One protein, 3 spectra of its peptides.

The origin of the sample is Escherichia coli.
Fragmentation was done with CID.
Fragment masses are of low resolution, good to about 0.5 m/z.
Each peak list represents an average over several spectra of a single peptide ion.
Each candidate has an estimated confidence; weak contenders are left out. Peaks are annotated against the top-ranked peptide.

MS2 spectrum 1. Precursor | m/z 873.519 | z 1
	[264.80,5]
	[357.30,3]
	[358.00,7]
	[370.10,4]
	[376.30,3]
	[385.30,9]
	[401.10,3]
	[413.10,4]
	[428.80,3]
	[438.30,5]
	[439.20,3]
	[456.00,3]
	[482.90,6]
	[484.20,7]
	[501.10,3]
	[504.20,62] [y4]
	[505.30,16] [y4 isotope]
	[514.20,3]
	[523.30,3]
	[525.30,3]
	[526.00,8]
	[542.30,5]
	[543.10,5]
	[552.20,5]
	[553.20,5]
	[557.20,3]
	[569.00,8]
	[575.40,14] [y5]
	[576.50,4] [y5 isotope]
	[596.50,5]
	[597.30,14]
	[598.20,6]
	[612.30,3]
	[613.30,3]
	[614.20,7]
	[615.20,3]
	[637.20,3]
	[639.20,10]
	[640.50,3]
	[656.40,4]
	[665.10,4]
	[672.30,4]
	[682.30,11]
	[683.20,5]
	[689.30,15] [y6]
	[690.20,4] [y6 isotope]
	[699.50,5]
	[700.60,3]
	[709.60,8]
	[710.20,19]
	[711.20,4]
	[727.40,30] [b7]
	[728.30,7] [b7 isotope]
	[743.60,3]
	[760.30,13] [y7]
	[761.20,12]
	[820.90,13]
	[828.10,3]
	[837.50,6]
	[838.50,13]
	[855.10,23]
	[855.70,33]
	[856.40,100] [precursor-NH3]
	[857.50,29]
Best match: LANAPFIK
Probability: 99%

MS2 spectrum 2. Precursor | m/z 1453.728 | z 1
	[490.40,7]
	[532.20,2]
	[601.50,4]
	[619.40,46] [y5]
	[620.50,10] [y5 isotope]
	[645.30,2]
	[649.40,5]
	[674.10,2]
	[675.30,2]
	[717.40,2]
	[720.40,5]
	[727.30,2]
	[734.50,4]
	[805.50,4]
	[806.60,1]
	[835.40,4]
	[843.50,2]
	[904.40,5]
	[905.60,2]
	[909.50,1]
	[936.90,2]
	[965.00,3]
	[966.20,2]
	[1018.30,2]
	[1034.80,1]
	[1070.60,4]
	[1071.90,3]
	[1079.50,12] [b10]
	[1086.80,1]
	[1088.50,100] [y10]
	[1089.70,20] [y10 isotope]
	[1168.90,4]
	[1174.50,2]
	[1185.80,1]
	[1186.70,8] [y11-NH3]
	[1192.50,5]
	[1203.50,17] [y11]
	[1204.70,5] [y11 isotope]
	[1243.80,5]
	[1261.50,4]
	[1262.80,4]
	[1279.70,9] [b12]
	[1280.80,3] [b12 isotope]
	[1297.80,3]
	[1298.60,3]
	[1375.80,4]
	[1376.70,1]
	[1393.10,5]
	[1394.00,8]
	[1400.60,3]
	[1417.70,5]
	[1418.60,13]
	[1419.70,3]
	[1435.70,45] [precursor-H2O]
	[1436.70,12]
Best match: HLDALVADEDLSR
Probability: 99%

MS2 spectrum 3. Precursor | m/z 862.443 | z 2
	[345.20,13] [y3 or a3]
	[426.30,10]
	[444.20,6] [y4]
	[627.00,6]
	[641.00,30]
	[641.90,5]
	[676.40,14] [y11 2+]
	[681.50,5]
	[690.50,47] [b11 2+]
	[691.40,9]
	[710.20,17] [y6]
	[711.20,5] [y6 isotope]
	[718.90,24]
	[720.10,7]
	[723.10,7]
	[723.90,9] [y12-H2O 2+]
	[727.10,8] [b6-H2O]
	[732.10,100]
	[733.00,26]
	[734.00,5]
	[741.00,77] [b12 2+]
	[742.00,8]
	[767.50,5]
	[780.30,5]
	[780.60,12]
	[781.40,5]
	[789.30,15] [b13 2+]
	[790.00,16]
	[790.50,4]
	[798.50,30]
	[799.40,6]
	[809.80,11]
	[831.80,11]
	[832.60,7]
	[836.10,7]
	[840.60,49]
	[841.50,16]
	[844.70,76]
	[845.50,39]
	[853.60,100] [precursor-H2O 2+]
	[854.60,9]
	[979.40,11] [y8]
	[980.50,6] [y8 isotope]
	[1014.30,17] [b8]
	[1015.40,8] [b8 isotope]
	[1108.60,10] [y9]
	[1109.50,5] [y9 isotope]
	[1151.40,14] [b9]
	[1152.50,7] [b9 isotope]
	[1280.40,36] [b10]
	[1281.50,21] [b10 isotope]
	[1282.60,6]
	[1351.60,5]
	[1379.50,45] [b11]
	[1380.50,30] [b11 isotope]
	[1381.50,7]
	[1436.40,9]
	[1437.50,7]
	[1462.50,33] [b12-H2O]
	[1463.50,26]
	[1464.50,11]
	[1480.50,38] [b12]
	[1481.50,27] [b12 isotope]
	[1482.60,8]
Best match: MQLNEELRHEVTPK
Probability: 98%

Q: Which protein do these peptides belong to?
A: ATP-dependent protease ATPase subunit HslU (hslU, P0A6H5).

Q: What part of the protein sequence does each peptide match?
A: MQLNEELRHEVTPK (38-51), LANAPFIK (73-80), HLDALVADEDLSR (428-440).

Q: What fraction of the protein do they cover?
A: They cover 8% of the protein, 35 of its 443 residues.